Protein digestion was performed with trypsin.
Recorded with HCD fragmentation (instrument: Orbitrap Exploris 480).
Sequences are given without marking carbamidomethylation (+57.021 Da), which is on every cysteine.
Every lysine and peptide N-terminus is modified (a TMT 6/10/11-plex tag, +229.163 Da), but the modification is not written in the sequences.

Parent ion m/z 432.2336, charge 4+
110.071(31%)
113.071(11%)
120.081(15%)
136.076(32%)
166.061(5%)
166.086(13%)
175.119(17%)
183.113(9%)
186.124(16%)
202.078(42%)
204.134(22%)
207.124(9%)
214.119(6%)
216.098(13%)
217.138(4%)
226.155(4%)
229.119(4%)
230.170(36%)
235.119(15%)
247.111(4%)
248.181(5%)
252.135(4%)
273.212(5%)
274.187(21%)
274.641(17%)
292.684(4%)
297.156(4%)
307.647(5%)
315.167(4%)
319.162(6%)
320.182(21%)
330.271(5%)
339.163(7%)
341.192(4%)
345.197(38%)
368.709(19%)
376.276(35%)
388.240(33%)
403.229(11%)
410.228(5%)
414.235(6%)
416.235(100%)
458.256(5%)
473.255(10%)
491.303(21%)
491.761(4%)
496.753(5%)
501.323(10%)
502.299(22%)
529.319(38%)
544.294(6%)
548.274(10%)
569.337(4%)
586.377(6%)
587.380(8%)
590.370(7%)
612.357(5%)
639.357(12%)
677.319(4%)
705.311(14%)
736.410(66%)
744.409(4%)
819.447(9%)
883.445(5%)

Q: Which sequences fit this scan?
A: DALTNVM[+15.9949]PHVEVR
Posterior probability: 0.99

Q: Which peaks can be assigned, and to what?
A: 175.12 (y1) | 274.19 (y2) | 403.23 (y3) | 502.30 (y4) | 639.36 (y5) | 320.18 (y5 2+) | 736.41 (y6) | 368.71 (y6 2+) | 883.45 (y7) | 491.76 (y8 2+) | 345.20 (b1) | 416.24 (b2) | 529.32 (b3) | 744.41 (b5) | 819.45 (y7-CH4SO) | 612.36 (b4-H2O) | 388.24 (a2) | 501.32 (a3) | 186.12 (int NV-CO) | 207.12 (int PH-CO) | 214.12 (int NV) | 216.10 (int TN) | 229.12 (int VE) | 235.12 (int PH) | 247.11 (int VM[+15.9949]) | 297.16 (int TNV-H2O) | 315.17 (int TNV) | 110.07 (imm(H)) | 230.17 (intact tag)